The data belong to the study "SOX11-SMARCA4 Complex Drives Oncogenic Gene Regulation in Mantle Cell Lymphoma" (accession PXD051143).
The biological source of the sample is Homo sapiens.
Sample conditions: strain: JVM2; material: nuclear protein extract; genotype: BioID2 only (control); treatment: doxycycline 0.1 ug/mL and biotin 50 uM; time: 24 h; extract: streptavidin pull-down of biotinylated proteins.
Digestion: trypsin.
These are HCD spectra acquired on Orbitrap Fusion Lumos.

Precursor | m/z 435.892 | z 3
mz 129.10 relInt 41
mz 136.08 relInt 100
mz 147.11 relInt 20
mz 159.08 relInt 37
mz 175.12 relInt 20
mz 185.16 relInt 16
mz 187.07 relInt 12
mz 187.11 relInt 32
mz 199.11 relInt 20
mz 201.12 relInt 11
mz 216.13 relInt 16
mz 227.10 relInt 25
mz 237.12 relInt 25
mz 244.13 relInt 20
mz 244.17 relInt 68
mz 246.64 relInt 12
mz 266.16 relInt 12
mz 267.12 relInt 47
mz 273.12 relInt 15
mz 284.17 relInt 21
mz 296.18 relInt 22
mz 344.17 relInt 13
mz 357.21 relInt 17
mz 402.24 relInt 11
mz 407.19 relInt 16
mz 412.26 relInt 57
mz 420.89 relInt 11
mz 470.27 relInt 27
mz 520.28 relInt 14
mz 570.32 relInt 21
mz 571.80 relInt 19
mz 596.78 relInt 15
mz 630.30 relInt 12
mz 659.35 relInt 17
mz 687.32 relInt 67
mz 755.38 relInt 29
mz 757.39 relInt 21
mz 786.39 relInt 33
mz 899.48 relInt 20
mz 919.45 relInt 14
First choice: YGK[+58.0055]IVGC[+57.0215]SVHK (75%); else another sequence or form (25%)
Peaks accounted for:
  129.10 y1-H2O
  136.08 imm Y
  147.11 y1
  266.16 y2-H2O
  284.17 y2
  344.17 y6²⁺
  357.21 GK[+58.0055]I internal
  407.19 b3
  470.27 y4
  520.28 b4
  571.80 y10²⁺
  630.30 y5
  687.32 y6
  786.39 y7
  899.48 y8